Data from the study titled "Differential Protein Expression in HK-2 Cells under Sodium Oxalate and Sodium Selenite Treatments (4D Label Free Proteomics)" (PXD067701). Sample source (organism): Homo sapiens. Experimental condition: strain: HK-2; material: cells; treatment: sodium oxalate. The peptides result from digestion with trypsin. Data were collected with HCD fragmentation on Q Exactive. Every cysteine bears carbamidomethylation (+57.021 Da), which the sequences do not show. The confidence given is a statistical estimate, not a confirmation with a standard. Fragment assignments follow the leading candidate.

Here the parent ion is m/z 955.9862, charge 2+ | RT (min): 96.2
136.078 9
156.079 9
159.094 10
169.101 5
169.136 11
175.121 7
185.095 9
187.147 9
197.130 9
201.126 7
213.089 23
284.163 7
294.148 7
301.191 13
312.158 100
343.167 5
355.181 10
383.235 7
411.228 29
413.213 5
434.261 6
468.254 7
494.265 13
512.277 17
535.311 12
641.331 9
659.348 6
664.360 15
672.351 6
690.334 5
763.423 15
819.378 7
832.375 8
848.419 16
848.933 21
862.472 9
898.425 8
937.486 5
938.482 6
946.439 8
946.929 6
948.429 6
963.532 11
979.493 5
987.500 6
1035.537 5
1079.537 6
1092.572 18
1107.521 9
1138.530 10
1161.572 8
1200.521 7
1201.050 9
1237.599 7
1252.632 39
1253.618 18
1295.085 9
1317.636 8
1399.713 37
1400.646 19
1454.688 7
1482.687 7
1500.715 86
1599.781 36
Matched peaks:
| m/z | ion |
|---|---|
| 169.14 | int(PV-CO) |
| 185.10 | a2 |
| 197.13 | int(PV) |
| 201.13 | int(VT) |
| 213.09 | b2 |
| 284.16 | a3 |
| 294.15 | b3-H2O |
| 312.16 | b3 |
| 411.23 | b4 |
| 434.26 | y4 |
| 494.27 | b5-H2O |
| 512.28 | b5 |
| 535.31 | y5 |
| 641.33 | b6-H2O |
| 659.35 | b6 |
| 664.36 | y6 |
| 763.42 | y7 |
| 819.38 | b7 |
| 862.47 | y8 |
| 948.43 | b8 |
| 963.53 | y9 |
| 1092.57 | y10 |
| 1252.63 | y11 |
| 1399.71 | y12 |
| 1482.69 | y13-H2O |
| 1500.72 | y13 |
| 1599.78 | y14 |
Peptide call: DPVVTFCETVVETSSLK (0.99)
PTMs: only the fixed ones
Chemical formula: C83H135N19O30S
Precursor mass error: +12.3 ppm
Matched intensity: 63%
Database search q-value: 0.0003
Protein: 116 kDa U5 small nuclear ribonucleoprotein component (EFTUD2, Q15029)
Protein positions: 657-673
Neutral mass: 1909.958 Da